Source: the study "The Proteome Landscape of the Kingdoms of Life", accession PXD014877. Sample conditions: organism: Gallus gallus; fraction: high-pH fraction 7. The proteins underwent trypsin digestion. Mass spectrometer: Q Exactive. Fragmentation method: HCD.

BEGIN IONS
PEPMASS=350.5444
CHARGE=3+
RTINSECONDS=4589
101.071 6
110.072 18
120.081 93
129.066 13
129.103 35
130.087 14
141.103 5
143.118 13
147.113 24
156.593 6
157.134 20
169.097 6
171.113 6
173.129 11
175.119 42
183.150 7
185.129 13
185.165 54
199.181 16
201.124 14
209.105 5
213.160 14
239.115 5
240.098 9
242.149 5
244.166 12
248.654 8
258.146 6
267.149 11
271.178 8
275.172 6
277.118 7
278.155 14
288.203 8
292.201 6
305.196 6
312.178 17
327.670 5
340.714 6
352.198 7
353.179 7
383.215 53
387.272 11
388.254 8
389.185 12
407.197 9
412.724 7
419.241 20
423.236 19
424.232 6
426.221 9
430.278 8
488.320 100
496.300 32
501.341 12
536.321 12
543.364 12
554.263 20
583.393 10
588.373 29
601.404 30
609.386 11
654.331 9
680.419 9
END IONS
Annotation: a1 101.071; immonium H 110.072; y2 2+ 156.593; y1 175.119; b2-H2O 239.115; b2-NH3 240.098; y4 2+ 248.654; y5 2+ 305.196; y2 312.178; y6 2+ 340.714; b3-H2O 352.198; b3-NH3 353.179; y3 383.215; b4-H2O 423.236; y4 496.300; b5-H2O 536.321; y5 609.386; y6 680.419
Best match: QQLALLAHR
Match confidence: 99%
PTMs: none
Precursor mass error: -2.7 ppm
Matched intensity: 26%
Bond coverage: 6 of 8
Protein: MCM N-terminal domain-containing protein (A0A8V0X5A6)
Residues: 34-42
Neutral mass: 1048.611 Da